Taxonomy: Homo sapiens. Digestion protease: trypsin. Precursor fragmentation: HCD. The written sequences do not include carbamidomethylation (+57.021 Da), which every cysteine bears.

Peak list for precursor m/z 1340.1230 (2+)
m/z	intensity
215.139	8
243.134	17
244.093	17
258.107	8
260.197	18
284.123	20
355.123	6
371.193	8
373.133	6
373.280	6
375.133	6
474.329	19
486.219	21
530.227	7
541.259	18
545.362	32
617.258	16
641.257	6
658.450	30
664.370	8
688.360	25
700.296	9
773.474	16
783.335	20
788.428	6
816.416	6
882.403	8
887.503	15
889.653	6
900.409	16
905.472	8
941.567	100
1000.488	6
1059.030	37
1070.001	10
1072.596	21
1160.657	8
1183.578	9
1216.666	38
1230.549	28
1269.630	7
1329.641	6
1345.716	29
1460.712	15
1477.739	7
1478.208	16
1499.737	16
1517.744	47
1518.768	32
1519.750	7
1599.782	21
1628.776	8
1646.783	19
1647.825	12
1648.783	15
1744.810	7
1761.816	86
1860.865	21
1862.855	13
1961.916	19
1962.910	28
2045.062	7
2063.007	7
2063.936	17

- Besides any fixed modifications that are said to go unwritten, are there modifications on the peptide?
  No, there is none to report.

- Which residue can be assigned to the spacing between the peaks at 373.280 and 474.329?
  Gap 101.049: threonine (T), residue mass 101.048.

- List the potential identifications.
  LEQDMTTVDEGDEGSMPADIATLLK
Match confidence: 99%

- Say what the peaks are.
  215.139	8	a2+
243.134	17	b2+
244.093	17	QD internal
258.107	8	EQ internal
260.197	18	y2+
284.123	20	PAD internal
355.123	6	EQD-H2O internal
371.193	8	b3+
373.133	6	EQD internal
373.280	6	y3+
375.133	6	QDM internal
474.329	19	y4+
486.219	21	b4+
530.227	7	none
541.259	18	none
545.362	32	y5+
617.258	16	b5+
641.257	6	none
658.450	30	y6+
664.370	8	none
688.360	25	none
700.296	9	b6-H2O+
773.474	16	y7+
783.335	20	none
788.428	6	none
816.416	6	none
882.403	8	none
887.503	15	none
889.653	6	none
900.409	16	b8-H2O+
905.472	8	none
941.567	100	y9+
1000.488	6	none
1059.030	37	none
1070.001	10	none
1072.596	21	y10+
1160.657	8	none
1183.578	9	none
1216.666	38	y12+
1230.549	28	none
1269.630	7	none
1329.641	6	none
1345.716	29	y13+
1460.712	15	y14+
1477.739	7	none
1478.208	16	none
1499.737	16	y15-H2O+
1517.744	47	y15+
1518.768	32	none
1519.750	7	none
1599.782	21	none
1628.776	8	y16-H2O+
1646.783	19	y16+
1647.825	12	none
1648.783	15	none
1744.810	7	y17-NH3+
1761.816	86	y17+
1860.865	21	y18+
1862.855	13	none
1961.916	19	y19+
1962.910	28	y19+ isotope
2045.062	7	none
2063.007	7	y20+
2063.936	17	none

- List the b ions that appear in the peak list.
  b2, b3, b4 and b5.

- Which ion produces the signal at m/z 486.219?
  m/z 486.219 is due to b4+, that is, the first 4 residues (LEQD), charge 1+.

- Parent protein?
  SWI/SNF-related matrix-associated actin-dependent regulator of chromatin subfamily A containing DEAD/H box 1 (SMARCAD1, Q9H4L7), residues 997 to 1021.